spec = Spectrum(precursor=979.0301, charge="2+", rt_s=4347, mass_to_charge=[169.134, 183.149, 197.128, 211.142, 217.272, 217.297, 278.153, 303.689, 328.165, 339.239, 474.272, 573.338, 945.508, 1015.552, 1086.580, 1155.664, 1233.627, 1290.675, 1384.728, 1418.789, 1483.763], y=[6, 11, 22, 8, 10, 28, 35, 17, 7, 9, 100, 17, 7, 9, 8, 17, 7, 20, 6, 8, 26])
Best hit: EAGAPIKGFAGAASGVVPVMK (prob. 90%)
Molecular formula: C88H145N23O25S
Monoisotopic mass: 1956.0503 Da
Mass error: -2.4 ppm
Share of listed intensity explained: 77%
Taxon: Streptococcus mutans
Order not shown by the fragments: E1-I6, G8-F9, G11-V16, P18-V19, M20-K21
Annotated peaks: y2 (278.153), y4 (474.272), y5 (573.338), y11 (1015.552), y12 (1086.580), y14 (1290.675), y15 (1418.789), b16 (1384.728), b17 (1483.763), internal VP-CO (169.134), internal PI-CO (183.149), internal VP (197.128), internal PI (211.142), internal PVM (328.165), internal PIK (339.239)

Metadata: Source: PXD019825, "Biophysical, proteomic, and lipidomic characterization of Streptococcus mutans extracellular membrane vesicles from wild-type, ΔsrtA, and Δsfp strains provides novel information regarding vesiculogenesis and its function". The sample was prepared from Streptococcus mutans serotype C. Peptides were generated by digestion with trypsin. Which instrument? Q Exactive HF.